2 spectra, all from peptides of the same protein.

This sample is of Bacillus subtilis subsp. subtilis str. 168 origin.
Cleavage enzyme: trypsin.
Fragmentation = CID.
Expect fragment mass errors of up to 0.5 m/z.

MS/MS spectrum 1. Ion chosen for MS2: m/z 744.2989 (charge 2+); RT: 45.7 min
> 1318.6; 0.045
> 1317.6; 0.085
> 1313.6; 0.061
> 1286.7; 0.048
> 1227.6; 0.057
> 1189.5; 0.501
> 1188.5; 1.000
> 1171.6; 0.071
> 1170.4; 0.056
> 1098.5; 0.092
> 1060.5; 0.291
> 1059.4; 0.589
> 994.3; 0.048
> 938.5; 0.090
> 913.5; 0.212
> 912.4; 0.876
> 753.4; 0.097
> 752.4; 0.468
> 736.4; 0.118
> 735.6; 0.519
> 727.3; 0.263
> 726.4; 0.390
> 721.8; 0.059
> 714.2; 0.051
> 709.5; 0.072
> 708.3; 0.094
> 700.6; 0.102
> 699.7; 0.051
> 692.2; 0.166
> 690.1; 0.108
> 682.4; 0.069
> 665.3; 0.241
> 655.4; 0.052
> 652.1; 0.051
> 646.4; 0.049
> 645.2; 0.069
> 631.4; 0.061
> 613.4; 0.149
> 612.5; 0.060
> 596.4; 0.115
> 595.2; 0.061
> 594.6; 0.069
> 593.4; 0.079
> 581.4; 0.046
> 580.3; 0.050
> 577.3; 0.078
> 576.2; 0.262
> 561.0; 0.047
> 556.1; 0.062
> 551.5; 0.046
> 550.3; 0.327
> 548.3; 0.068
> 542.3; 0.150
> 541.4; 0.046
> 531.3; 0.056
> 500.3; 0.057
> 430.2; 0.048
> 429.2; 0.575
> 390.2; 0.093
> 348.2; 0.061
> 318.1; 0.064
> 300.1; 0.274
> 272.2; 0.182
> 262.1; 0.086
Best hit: (cam)-IEEFC(cam)SDC(cam)QSR
Estimated confidence: 85%
Other possibilities: none
Identified fragments: 262.1: y2 | 272.2: a2 | 300.1: b2 | 390.2: y3 | 429.2: b3 | 430.2: b3 M+1 | 548.3: a4 | 550.3: y4 | 576.2: b4 | 577.3: b4 M+1 | 665.3: y5 | 708.3: a5 | 735.6: precursor-H2O++ | 752.4: y6 | 753.4: y6 M+1 | 912.4: y7 | 913.5: y7 M+1 | 938.5: b7 | 1059.4: y8 | 1060.5: y8 M+1 | 1098.5: b8 | 1170.4: y9-H2O | 1188.5: y9 | 1189.5: y9 M+1 | 1313.6: b10 | 1317.6: y10 | 1318.6: y10 M+1

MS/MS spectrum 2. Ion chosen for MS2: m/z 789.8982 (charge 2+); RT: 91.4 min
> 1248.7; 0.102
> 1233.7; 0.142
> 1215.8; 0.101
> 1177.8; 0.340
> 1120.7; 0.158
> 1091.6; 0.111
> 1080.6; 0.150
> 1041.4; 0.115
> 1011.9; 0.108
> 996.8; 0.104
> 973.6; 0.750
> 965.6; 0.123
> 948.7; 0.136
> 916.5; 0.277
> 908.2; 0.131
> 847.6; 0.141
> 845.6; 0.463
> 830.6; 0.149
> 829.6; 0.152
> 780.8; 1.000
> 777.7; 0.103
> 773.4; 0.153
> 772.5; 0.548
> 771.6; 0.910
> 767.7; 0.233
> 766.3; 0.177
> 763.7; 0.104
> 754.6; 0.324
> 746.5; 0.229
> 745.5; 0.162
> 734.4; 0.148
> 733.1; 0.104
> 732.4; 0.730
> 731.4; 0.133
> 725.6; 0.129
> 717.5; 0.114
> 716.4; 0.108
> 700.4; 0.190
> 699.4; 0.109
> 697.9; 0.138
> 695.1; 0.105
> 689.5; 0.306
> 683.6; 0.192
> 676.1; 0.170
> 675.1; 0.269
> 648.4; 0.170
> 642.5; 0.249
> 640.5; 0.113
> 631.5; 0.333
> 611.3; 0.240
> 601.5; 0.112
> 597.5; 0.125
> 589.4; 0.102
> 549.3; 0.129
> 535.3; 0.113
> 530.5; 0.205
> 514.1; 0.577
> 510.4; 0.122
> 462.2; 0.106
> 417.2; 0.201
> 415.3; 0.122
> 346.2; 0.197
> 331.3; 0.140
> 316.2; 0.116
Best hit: SNAEGFGAITTLAGGGR
Estimated confidence: 99%
Other possibilities: none
Identified fragments: 346.2: y4 | 417.2: y5 | 530.5: y6 | 589.4: b6-NH3 or y13++ | 631.5: y7 | 689.5: y15++ | 716.4: b8-H2O | 717.5: b8-NH3 | 732.4: y8 | 734.4: b8 | 746.5: y16++ | 780.8: precursor-H2O++ | 845.6: y9 | 847.6: b9 | 916.5: y10 | 948.7: b10 | 973.6: y11 | 1120.7: y12 | 1177.8: y13 | 1215.8: b13-H2O | 1233.7: b13

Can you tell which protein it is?
Histidine--tRNA ligase (hisS, O32039).

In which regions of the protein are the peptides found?
IEEFCSDCQSR (188-198), SNAEGFGAITTLAGGGR (272-288).

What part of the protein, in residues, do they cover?
28 of the 424 residues, or 7%.